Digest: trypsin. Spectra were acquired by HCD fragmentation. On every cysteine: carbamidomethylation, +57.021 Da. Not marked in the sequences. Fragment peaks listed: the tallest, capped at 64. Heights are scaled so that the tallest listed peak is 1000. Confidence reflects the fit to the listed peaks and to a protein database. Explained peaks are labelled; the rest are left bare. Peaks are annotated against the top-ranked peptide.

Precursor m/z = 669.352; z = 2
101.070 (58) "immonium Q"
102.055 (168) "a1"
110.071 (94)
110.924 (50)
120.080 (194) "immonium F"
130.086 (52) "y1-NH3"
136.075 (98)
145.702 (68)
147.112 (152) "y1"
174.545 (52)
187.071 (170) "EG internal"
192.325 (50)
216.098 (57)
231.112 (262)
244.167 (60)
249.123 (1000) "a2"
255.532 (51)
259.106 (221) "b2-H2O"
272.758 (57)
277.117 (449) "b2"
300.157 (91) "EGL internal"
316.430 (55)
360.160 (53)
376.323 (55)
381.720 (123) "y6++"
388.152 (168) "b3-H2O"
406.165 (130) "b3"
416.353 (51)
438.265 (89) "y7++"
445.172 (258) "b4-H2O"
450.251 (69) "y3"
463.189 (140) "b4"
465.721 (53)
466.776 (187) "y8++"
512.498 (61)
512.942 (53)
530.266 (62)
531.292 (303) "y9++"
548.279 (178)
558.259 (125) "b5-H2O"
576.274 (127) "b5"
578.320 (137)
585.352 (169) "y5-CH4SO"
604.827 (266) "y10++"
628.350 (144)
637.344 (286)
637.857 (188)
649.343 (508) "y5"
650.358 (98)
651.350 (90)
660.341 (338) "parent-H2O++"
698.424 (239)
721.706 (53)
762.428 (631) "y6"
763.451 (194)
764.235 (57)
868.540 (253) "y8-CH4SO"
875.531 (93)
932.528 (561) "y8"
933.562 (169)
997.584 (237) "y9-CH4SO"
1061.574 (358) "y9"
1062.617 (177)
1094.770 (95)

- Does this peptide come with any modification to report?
  Yes, the peptide bears oxidation on M9.

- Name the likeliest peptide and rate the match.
  EFEGLLAQM(ox)RK [99%]

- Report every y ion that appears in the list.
  y1, y3, y5, y6, y7, y8, y9 and y10.